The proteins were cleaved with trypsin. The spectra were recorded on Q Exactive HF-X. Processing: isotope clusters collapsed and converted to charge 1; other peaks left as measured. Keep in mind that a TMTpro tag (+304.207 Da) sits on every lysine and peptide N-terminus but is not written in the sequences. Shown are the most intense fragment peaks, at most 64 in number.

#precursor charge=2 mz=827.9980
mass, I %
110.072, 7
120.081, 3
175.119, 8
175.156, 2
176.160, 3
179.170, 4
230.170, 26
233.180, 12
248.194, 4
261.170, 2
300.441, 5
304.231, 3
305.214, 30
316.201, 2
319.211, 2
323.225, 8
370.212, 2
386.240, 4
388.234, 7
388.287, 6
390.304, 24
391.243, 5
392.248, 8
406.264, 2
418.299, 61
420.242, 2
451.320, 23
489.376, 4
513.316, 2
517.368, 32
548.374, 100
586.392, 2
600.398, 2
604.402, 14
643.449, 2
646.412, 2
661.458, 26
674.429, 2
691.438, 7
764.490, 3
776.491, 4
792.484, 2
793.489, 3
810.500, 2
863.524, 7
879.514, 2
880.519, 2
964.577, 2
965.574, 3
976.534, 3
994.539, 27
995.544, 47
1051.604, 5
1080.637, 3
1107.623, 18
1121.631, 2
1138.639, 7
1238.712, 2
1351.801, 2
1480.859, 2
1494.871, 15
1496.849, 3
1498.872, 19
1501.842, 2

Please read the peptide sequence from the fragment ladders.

In neutral form, the 2+ precursor at m/z 827.9980 has a mass of 1653.981 Da.

Start at 19.018 (water plus a proton) and follow the y series from the C-terminus:
y1 451.320: +432.302 = K(+304.21)
y2 548.374: +97.054 = P
y3 661.458: +113.084 = L/I
y4 776.491: +115.033 = D
y5 863.524: +87.033 = S
y6 964.577: +101.053 = T
y7 1051.604: +87.027 = S
y8 1138.639: +87.035 = S
From the last y ion up to MH+: 516.35 = a gap consistent with L/I + V, after taking off the terminal +304.21

b-ion series, N-terminus onward, starting at 1.007 (a proton):
b1 418.299: +417.292 = L/I with the terminal +304.21
b2 517.368: +99.069 = V
b3 604.402: +87.034 = S
b4 691.438: +87.036 = S
b5 792.484: +101.046 = T
b6 879.514: +87.030 = S
b7 994.539: +115.025 = D
b8 1107.623: +113.084 = L/I
Mass difference, last b ion to MH+ minus H2O: 529.36 = a gap consistent with K(+304.21) + P

The peptide comes out as LVSSTSDLPK, calculated mass 1653.980 Da. The masses do not tell L from I, so that choice is not read from the ladders.

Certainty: confident
Marked peaks: 305.214 = cleaved tag | 390.304 = a1 | 418.299 = b1 | 451.320 = y1 | 489.376 = a2 | 517.368 = b2 | 548.374 = y2 | 586.392 = b3-H2O | 604.402 = b3 | 643.449 = y3-H2O | 661.458 = y3 | 691.438 = b4 | 764.490 = a5 | 776.491 = y4 | 792.484 = b5 | 863.524 = y5 | 879.514 = b6 | 964.577 = y6 | 976.534 = b7-H2O | 994.539 = b7 | 1051.604 = y7 | 1107.623 = b8 | 1138.639 = y8